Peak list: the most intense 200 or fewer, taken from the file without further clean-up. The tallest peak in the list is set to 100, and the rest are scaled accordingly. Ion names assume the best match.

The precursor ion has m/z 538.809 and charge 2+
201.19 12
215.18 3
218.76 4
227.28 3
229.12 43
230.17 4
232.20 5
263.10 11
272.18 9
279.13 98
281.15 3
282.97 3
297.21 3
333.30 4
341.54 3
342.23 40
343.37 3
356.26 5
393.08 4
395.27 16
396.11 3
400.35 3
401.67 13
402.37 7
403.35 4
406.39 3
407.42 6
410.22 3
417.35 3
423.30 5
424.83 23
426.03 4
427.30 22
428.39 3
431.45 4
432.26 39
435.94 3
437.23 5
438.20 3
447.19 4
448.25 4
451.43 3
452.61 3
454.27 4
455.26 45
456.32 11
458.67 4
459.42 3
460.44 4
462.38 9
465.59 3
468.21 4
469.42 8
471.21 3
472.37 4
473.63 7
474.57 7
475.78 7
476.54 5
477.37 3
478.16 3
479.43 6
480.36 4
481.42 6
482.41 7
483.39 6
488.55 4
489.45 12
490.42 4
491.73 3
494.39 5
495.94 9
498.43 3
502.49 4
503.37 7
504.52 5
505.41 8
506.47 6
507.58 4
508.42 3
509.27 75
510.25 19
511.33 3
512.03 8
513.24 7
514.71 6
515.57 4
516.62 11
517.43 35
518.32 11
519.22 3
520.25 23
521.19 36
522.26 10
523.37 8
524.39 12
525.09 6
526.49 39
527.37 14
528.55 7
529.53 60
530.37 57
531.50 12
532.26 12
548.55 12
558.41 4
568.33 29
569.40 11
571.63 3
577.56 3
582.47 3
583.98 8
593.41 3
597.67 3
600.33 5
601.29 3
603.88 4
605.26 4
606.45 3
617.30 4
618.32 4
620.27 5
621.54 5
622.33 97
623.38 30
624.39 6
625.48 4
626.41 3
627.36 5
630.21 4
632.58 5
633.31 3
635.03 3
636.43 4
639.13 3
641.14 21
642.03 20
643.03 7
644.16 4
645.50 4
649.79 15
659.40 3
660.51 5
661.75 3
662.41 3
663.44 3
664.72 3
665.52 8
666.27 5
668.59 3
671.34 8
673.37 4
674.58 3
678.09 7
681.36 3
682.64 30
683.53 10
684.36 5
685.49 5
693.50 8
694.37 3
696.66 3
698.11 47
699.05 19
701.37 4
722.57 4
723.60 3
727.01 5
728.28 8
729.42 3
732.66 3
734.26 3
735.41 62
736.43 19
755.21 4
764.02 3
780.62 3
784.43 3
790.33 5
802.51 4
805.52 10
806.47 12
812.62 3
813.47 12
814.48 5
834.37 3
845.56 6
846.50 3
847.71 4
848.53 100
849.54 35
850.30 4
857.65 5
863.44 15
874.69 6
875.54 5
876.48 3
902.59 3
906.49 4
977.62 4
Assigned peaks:
| m/z | ion |
|---|---|
| 232.20 | y2 |
| 395.27 | y3 |
| 509.27 | y4 |
| 622.33 | y5 |
| 735.41 | y6 |
| 848.53 | y7 |
| 424.83 | y7++ |
| 489.45 | y8++ |
| 229.12 | b2 |
| 342.23 | b3 |
| 455.26 | b4 |
| 568.33 | b5 |
| 845.56 | b7 |
| 902.59 | b8 |
| 437.23 | b4-H2O |
| 201.19 | a2 |
| 427.30 | a4 |
| 529.53 | p-H2O++ |
| 396.11 | y3 M+1 |
| 456.32 | b4 M+1 |
| 510.25 | y4 M+1 |
| 569.40 | b5 M+1 |
| 623.38 | y5 M+1 |
| 736.43 | y6 M+1 |
| 846.50 | b7 M+1 |
| 849.54 | y7 M+1 |
Candidate: VELLINYGR (99%)
PTMs: none | Formula: C49H81N13O14 | Theoretical neutral mass: 1075.6026 Da | Backbone bonds with an ion: 8 of 8 | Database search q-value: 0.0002 | From protein: ATP citrate synthase (KP509_07G079400, A0A8T2UBI5) | Protein positions: 500-508 | Stretches of unproven order: none

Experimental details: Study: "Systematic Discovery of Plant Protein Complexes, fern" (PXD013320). This sample is of Ceratopteris richardii origin. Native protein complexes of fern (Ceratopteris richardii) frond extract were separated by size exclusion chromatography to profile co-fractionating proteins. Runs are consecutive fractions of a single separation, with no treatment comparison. Sample details: run type: fraction series; material: frond extract; extract: native extract, size exclusion chromatography. Proteolysis was carried out with trypsin. The instrument in this experiment was Orbitrap Fusion. Fragment m/z values are accurate only to about 0.5.